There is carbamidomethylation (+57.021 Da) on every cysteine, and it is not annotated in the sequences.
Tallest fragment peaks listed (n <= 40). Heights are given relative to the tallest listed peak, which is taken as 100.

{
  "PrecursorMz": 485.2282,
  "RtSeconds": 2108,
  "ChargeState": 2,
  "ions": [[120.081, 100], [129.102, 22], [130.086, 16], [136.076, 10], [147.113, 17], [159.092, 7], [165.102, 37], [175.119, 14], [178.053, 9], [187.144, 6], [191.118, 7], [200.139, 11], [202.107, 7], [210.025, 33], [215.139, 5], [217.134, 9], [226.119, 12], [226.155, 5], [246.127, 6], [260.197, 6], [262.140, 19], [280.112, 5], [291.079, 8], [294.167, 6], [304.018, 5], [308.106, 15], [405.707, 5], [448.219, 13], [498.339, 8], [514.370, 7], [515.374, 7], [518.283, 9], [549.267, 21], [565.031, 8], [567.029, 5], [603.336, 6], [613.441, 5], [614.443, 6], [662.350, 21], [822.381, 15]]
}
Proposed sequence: FCITWDK
Probability: 0.99
Alternative assignments: none in contention
Modified residues: only the fixed ones; Molecular formula: C45H64N10O12S; Calculated monoisotopic mass: 968.4426 Da; Intensity explained: 53%; Bonds covered: 6 of 6; Precursor neutral mass: 968.442 Da
Fragment matches:
ion	m/z
y1	147.113
y2	262.140
y3	448.219
y4	549.267
y5	662.350
y6	822.381
b2	308.106
y1-H2O	129.102
y1-NH3	130.086
a2	280.112
int(IT-CO)	187.144
int(IT)	215.139
immonium F	120.081
immonium W	159.092

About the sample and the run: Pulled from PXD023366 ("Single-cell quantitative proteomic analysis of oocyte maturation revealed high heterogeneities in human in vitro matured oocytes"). Derived from Homo sapiens. Single oocytes lysed in RapiGest, reduced with DTT, alkylated with iodoacetamide, digested with trypsin, desalted on StageTips; label-free LC-MS/MS on a Q Exactive HF. Cleaved with trypsin. Fragment spectra were generated by HCD and measured on Q Exactive HF.